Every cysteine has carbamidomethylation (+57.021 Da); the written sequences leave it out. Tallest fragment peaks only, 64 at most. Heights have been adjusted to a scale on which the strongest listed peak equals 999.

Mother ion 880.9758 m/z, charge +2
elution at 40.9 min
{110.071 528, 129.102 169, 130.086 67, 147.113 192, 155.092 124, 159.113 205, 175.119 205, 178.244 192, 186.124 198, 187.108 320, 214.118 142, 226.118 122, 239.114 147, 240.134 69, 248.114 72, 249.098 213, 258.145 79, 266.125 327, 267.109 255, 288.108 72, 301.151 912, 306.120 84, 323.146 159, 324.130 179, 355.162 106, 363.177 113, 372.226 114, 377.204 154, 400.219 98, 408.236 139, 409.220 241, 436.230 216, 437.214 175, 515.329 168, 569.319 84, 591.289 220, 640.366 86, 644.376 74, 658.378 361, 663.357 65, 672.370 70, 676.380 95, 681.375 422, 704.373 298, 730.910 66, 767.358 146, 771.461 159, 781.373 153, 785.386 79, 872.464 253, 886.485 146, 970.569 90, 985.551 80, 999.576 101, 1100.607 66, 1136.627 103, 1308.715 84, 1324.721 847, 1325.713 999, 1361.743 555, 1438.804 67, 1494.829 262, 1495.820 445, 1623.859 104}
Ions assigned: H immonium (110.071); y1-H2O (129.102); y1-NH3 (130.086); y1 (147.113); a2 (159.113); b2 (187.108); int PGA (226.118); y2-H2O (258.145); int GAH (266.125); b3 (301.151); int PGAH (363.177); a4 (372.226); y3 (377.204); b4 (400.219); int AHID (437.214); int PGAHID (591.289); y6-H2O (640.366); y6 (658.378); y13-H2O++ (672.370); y13++ (681.375); y14++ (730.910); y7 (771.461); prec-NH3++ (872.464); y8 (886.485); y9 (999.576); y10 (1136.627); y13 (1361.743)
Candidates, best first:
1. SVNVPGAHIDLPALTEK | fairly high
Monoisotopic mass: 1759.9468 Da
Error: -5.6 ppm
Share of listed intensity explained: 47%
Bond coverage: 10 of 16
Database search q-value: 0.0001
Order taken from the database: S1-V2, P5-A7, P12-L14, T15-E16

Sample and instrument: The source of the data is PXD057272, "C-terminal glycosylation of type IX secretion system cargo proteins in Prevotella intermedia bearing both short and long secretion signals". Species sampled: Prevotella intermedia ATCC 25611 = DSM 20706. Proteolysis was carried out with trypsin. MS used: Orbitrap Fusion Lumos.